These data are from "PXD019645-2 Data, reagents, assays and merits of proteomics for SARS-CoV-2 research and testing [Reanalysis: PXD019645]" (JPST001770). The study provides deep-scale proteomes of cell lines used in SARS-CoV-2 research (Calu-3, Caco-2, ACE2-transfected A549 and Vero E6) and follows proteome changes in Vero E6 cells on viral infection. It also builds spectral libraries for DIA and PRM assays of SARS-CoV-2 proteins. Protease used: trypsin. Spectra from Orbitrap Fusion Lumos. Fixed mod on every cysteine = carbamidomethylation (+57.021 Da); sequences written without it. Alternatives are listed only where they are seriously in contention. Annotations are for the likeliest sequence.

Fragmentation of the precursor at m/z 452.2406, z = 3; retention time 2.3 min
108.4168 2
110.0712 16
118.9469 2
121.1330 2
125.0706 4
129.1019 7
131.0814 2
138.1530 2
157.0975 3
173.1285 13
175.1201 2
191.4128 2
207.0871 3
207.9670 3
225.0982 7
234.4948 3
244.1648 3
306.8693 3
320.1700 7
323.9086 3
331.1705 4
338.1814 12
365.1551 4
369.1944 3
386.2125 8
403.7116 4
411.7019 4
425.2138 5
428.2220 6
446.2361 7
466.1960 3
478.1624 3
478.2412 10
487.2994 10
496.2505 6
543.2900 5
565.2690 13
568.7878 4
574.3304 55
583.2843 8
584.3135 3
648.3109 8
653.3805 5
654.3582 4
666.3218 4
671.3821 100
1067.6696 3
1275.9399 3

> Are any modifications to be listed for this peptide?
No, none.

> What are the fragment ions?
244.16 (y2+) | 487.30 (y4+) | 574.33 (y5+) | 671.38 (y6+) | 338.18 (b3+) | 425.21 (b4+) | 496.25 (b5+) | 583.28 (b6+) | 129.10 (y1-H2O+) | 654.36 (y6-NH3+) | 568.79 (y11-H2O++) | 320.17 (b3-H2O+) | 478.24 (b5-H2O+) | 565.27 (b6-H2O+) | 666.32 (b7-H2O+) | 173.13 (a2+) | 446.24 (parent-H2O+++) | 207.09 (internal HS-H2O) | 225.10 (internal HS) | 331.17 (internal SSR) | 428.22 (internal PSSR) | 110.07 (imm H)

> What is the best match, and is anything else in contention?
SIHSASTPSSRPK (98%)

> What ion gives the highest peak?
The peak at m/z 671.3821 is y6+: the last 6 residues (PSSRPK), charge 1+.

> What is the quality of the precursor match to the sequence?
Expected m/z 452.2406; deviation -0.1 ppm.